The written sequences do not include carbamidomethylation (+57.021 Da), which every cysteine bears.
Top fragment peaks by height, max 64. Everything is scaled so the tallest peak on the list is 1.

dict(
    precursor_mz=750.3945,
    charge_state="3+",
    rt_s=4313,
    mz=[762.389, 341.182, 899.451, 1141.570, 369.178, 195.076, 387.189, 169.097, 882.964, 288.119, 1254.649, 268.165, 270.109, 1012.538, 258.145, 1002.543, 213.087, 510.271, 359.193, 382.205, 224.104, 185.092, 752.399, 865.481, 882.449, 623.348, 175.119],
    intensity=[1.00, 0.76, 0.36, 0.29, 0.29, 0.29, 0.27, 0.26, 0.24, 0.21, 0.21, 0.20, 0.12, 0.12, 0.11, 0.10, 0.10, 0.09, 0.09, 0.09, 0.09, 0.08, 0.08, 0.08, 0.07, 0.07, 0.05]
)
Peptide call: ETGVVPAVNQIELHPAYQQR, fairly confident, 90%
Theoretical neutral mass: 2248.1600 Da; Mass error: +0.7 ppm; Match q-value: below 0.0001
Explained peaks: y_6 (762.389), y_7 (899.451), y_9 (1141.570), b_4-H2O (369.178), b_4 (387.189), int(PA) (169.097), b_3 (288.119), y_10 (1254.649), int(VPA) (268.165), b_3-H2O (270.109), y_8 (1012.538), int(TGV) (258.145), b_2-H2O (213.087), int(PAVNQ) (510.271), a_4 (359.193), int(PAVN) (382.205), y_15++ (882.449), int(PAVNQI) (623.348), y_1 (175.119)

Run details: The sample was prepared from Microbacterium sp. Sample details: strain: Viu2A. Digestion enzyme: trypsin. Run on Q Exactive HF.